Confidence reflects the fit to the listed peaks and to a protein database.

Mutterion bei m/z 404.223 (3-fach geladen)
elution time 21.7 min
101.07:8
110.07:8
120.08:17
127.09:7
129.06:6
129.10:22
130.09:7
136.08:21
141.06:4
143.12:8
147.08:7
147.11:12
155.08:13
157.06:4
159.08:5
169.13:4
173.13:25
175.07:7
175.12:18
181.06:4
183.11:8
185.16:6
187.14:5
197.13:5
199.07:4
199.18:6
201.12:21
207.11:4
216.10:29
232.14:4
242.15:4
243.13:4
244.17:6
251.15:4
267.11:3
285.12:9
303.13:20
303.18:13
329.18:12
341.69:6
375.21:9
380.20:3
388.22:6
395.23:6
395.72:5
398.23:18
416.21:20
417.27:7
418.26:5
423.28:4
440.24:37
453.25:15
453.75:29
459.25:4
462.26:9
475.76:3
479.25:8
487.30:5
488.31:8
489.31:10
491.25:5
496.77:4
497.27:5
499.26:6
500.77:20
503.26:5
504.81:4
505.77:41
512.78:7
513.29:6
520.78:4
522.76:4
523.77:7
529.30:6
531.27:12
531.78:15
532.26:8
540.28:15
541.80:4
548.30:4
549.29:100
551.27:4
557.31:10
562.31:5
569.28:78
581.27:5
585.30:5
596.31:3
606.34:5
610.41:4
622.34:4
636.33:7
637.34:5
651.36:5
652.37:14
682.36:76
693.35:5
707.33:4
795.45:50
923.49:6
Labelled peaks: 175.12 is y1; 303.18 is y2; 440.24 is y3; 569.28 is y4; 682.36 is y5; 341.69 is y5(2+); 795.45 is y6; 398.23 is y6(2+); 462.26 is y7(2+); 505.77 is y8(2+); 549.29 is y9(2+); 201.12 is b2; 416.21 is b4; 529.30 is b5; 551.27 is y4-18; 453.25 is y7-18(2+); 453.75 is y7-17(2+); 496.77 is y8-18(2+); 540.28 is y9-18(2+); 183.11 is b2-18; 173.13 is a2; 388.22 is a4; 147.08 is SS-28 internal; 157.06 is SS-18 internal; 175.07 is SS internal; 216.10 is SQ internal; 242.15 is QL internal; 243.13 is IE internal; 267.11 is EH internal; 285.12 is SSQ-18 internal; 303.13 is SSQ internal; 329.18 is SQL internal; 380.20 is IEH internal; 101.07 is imm(Q); 110.07 is imm(H)
What it could be:
  ISSQLIEHQR | very high
Modified residues: none; Intensity explained: 62%; Neutral mass: 1209.647 Da

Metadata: Experimental condition: run type: standard. The experiment used HCD for fragmentation. Material: synthetic peptides.